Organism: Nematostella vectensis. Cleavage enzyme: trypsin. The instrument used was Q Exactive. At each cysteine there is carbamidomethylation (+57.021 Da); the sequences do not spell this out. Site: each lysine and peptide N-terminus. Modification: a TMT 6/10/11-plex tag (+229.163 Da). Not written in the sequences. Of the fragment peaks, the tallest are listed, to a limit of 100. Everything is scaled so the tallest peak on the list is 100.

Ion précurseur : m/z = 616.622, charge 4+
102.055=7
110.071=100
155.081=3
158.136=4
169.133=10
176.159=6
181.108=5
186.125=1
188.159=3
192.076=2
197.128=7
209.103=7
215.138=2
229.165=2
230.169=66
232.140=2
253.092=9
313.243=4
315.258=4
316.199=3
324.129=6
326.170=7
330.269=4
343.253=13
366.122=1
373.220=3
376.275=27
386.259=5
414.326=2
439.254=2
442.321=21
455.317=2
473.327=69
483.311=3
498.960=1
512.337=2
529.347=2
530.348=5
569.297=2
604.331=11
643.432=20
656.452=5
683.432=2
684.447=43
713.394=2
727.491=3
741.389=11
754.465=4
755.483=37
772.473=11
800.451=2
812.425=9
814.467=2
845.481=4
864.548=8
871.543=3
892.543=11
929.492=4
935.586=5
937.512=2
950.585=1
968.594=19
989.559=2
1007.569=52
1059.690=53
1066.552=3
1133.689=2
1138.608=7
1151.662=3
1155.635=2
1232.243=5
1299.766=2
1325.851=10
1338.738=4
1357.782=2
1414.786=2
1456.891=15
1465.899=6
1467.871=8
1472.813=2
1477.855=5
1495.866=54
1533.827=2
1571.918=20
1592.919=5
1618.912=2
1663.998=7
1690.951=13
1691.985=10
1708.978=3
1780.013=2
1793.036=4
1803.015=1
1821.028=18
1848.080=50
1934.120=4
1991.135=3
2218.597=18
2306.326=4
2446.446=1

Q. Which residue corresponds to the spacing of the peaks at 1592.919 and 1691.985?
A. The step is 99.066; valine (V) has residue mass 99.068 and matches it.

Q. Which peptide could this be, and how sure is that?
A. LVLEAHDMKPVELGPK [very high]

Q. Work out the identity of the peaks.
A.
102.055,Imm-E
110.071,Imm-H
155.081,int. GP
169.133,int. PV-CO
181.108,int. AH-CO
197.128,int. PV
209.103,int. AH
230.169,tag ion
253.092,int. HD
315.258,a1
324.129,int. AHD
326.170,int. PVE
343.253,b1
376.275,y1
414.326,a2
439.254,int. PVEL
442.321,b2
455.317,y2-H2O
473.327,y2
512.337,y3-H2O
530.348,y3
604.331,int. DMK
643.432,y4
656.452,a4
684.447,b4
727.491,a5
741.389,int. HDMK
754.465,y5-H2O
755.483,b5
772.473,y5
864.548,a6
871.543,y6
892.543,b6
950.585,y7-H2O
968.594,y7
989.559,b7-H2O
1007.569,b7
1138.608,b8
1325.851,y8
1456.891,y9
1467.871,a9
1477.855,b9-H2O
1495.866,b9
1571.918,y10
1592.919,b10
1663.998,a11
1690.951,y11-H2O
1691.985,b11
1708.978,y11
1780.013,y12
1793.036,a12
1803.015,b12-H2O
1821.028,b12
1934.120,b13
1991.135,b14

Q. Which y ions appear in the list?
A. y1, y2, y3, y4, y5, y6, y7, y8, y9, y10, y11 and y12.

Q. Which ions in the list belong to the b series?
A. b1, b2, b4, b5, b6, b7, b8, b9, b10, b11, b12, b13 and b14.

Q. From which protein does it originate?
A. Histidine ammonia-lyase (NEMVEDRAFT_v1g160941, A7RNI1), residues 286 to 301.